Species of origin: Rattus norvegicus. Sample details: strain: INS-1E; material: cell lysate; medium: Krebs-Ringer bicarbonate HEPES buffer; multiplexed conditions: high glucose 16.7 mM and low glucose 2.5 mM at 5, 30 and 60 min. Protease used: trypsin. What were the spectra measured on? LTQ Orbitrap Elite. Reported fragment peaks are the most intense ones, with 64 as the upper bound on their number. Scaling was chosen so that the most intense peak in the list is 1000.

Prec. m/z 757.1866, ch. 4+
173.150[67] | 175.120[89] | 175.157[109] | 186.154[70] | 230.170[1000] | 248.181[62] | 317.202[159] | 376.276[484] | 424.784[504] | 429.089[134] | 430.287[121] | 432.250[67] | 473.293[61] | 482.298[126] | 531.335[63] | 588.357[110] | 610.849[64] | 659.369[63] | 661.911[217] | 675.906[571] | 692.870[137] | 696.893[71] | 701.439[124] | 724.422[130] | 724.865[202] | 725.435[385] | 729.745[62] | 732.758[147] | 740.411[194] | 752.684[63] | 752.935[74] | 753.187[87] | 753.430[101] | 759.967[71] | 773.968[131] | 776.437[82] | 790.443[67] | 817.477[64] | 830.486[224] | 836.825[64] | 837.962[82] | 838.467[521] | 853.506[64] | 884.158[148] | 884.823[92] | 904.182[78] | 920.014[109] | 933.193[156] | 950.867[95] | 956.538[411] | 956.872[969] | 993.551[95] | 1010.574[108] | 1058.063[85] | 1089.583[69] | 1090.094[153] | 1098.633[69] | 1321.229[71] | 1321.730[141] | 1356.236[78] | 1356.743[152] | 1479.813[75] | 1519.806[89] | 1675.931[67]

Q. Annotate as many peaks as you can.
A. y1 +K[TMT6plex] at 376.276; y3(2+) +K[TMT6plex]D at 424.784; y4(2+) +D at 482.298; y7(2+) +GAE at 610.849; y8 +T at 1321.730; y9(2+) +A at 696.893; y10 +S at 1479.813; y10(2+) at 740.411; y12 +PV at 1675.931; y12(2+) at 838.467; y14(2+) +YK[TMT6plex] at 1098.633; y14(3+) at 732.758; b1 +[TMT6plex]-S at 317.202; b2 +L at 430.287; b3 +T at 531.335; b4 +G at 588.357; b5 +I at 701.439; b6 +E at 830.486; b7 +Y at 993.551; b8(2+) +K[TMT6plex] at 675.906; b9(2+) +P at 724.422; b10(2+) +V at 773.968; b11(2+) +S at 817.477; b17(2+) at 1089.583; b19(3+) +K[TMT6plex]D at 884.158; y2-H2O at 473.293; prec-H2O(4+) at 752.684; prec-NH3(4+) at 752.935; tag ion at 230.170; prec-NH3(4+)+i at 753.187; b17(2+)+i at 1090.094

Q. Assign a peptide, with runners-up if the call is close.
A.
#1 [TMT6plex]-SLTGIEYK[TMT6plex]PVSATGAEDK[TMT6plex]DK[TMT6plex] (very high, 99%)